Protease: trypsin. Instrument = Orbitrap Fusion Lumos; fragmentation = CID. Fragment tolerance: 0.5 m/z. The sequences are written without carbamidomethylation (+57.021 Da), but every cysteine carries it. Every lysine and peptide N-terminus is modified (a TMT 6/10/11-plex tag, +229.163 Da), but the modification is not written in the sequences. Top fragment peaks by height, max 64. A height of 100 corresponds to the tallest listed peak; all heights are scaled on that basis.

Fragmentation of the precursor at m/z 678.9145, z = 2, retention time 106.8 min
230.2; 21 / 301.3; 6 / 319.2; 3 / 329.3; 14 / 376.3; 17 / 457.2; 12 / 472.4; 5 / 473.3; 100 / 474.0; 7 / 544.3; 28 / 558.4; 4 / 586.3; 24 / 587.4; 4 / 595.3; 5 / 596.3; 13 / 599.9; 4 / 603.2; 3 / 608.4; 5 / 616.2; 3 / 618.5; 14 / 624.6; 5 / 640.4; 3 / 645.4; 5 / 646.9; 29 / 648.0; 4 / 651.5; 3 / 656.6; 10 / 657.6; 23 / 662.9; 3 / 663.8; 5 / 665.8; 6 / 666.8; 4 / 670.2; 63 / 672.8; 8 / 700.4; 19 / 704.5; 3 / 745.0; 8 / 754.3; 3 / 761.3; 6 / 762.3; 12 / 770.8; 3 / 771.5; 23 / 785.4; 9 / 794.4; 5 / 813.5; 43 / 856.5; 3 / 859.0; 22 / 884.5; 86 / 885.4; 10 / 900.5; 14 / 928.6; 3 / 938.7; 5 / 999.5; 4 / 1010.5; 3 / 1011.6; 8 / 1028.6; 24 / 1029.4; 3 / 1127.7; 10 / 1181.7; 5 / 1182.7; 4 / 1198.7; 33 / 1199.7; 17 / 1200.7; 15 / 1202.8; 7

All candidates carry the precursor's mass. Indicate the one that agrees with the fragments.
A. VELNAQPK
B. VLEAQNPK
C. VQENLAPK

C, peptide VQENLAPK.

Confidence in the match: firm, 99%
Peak identities: y2 at 473.3; b6 at 884.5; p-H2O++ at 670.2; b5 at 813.5; y3 at 544.3; b3 at 586.3; y7 at 1028.6; y4 at 657.6; y5 at 771.5; b4 at 700.4; y1 at 376.3; b1 at 329.3; y6 at 900.5; b2 at 457.2; b6 M+1 at 885.4; a5 at 785.4; y7-NH3 at 1011.6; a1 at 301.3; a3 at 558.4; b3 M+1 at 587.4; a6 at 856.5; y7-H2O at 1010.5; y4-NH3 at 640.4; y7 M+1 at 1029.4